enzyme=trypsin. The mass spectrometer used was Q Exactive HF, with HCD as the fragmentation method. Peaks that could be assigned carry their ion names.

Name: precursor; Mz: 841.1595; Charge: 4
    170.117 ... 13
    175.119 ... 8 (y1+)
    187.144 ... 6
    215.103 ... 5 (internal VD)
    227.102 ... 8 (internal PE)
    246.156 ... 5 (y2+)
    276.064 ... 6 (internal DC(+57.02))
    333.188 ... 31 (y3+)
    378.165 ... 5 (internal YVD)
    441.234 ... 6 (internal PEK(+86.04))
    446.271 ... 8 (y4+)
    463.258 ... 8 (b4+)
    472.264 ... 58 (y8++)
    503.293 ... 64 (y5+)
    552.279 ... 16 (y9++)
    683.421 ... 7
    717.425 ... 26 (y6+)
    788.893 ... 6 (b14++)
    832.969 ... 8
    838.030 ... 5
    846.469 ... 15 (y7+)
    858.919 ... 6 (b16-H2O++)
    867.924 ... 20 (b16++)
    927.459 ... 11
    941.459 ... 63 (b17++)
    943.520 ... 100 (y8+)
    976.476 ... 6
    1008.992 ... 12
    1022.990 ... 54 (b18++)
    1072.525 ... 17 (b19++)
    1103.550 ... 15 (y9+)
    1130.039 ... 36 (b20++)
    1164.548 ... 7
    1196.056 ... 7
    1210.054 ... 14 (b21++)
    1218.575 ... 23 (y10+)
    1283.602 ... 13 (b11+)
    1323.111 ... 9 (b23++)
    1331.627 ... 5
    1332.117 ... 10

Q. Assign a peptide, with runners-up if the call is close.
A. VSYLTEQTSHHPPVSAFYVDC(+57.02)PEK(+86.04)GISAR
Chance of being right: 90%

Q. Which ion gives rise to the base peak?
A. The ion observed at m/z 943.520 is y8+. It represents the last 8 residues (PEKGISAR), charge 1+.